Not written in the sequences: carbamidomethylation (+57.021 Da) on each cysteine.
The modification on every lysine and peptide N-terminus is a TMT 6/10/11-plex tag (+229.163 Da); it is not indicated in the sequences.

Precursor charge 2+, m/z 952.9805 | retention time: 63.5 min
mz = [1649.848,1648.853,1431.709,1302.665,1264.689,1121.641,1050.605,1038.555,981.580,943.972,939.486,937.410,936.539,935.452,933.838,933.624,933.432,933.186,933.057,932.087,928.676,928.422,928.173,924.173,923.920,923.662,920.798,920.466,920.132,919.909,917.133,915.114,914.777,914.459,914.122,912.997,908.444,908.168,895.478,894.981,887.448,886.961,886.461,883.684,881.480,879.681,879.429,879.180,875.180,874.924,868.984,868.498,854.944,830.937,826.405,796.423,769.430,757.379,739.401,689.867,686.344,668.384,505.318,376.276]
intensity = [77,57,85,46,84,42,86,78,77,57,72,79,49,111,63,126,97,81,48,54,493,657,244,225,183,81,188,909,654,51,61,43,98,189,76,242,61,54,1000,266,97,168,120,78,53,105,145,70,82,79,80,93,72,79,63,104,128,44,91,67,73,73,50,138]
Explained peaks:
376.28  y1
505.32  y2
668.38  y3
769.43  y4
868.50  y5
981.58  y6
686.34  b4
757.38  b5
1050.61  y7-H3PO4
1121.64  y8-H3PO4
826.41  b6-H3PO4
939.49  b7-H3PO4
1038.56  b8-H3PO4
1302.67  b10-H3PO4
1431.71  b11-H3PO4
943.97  precursor-H2O++
Proposed sequence: NNNNAS(+79.97)IVTYEK (confidence 0.90)
Modified residues: phosphorylation on S6
Calculated mass: 1903.9447 Da
Error: +0.9 ppm
Explained intensity: 13%
Bond coverage: 8 of 11
Protein match: Uncharacterized protein (PF3D7_1003000, Q8IK06)
Location: 236-247
Measured neutral mass: 1903.946 Da
Order not fixed by the main ion series: N1-N4

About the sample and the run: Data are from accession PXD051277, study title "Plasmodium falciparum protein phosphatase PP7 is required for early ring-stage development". Sample: Plasmodium falciparum 3D7. Sample details: strain: 3D7 DiCre PP7-HA:loxP; material: schizonts (saponin-lysed parasite pellet); medium: RPMI 1640 with Albumax II in human erythrocytes; extract: SMOAC phosphopeptide enrichment, basic reversed-phase fractionation; tmt channels: vehicle (DMSO) vs rapamycin-induced PP7 disruption, 5 each; fraction: fraction 4. The protein sample was treated with trypsin for digestion. Setup: Orbitrap Eclipse, CID.